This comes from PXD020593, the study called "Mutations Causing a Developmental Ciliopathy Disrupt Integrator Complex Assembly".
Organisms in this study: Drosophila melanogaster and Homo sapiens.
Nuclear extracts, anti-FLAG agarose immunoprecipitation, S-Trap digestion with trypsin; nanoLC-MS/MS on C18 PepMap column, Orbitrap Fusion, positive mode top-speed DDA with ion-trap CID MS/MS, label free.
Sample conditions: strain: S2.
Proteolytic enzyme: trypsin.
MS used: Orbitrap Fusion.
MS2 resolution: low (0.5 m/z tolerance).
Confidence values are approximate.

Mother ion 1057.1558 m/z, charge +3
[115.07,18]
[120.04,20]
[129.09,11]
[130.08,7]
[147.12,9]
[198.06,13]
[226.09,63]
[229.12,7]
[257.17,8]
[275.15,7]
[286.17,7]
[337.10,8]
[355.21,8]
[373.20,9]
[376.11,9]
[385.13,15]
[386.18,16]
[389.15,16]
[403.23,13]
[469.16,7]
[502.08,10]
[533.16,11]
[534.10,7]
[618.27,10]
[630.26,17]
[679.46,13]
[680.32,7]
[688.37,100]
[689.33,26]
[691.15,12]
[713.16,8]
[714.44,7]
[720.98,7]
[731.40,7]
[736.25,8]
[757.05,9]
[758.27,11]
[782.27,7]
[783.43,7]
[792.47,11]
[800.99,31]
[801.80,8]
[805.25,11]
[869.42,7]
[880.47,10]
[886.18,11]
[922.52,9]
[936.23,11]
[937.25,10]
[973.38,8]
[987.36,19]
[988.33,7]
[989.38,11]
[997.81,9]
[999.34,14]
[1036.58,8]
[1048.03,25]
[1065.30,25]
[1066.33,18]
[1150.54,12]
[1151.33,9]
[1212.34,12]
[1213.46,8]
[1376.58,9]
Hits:
- REEFENMEFIDEPQPQYTQQQVQQK | near certain
Modified residues: none
Elemental formula: C137H205N37O48S
Bond coverage: 16 of 24
Observed mass: 3168.446 Da
Order taken from the database: R1-E2, E3-E5, I10-D11, P13-Q14, P15-Q16, T18-Q19, V22-Q23
Explained peaks: {"immonium F": 120.04, "y1": 147.12, "y2": 275.15, "b2": 286.17, "y3-H2O": 385.13, "y3-NH3": 386.18, "b6^2 or y3": 403.23, "y4": 502.08, "b8^2": 533.16, "y5": 630.26, "y11^2": 688.37, "b5": 691.15, "b11^2": 720.98, "y6": 758.27, "y13^2": 800.99, "b6": 805.25, "y7-NH3": 869.42, "b7": 936.23, "y8": 987.36, "y8 isotope": 988.33, "b8": 1065.30, "b8 isotope": 1066.33, "y9": 1150.54, "b9": 1212.34, "b9 isotope": 1213.46}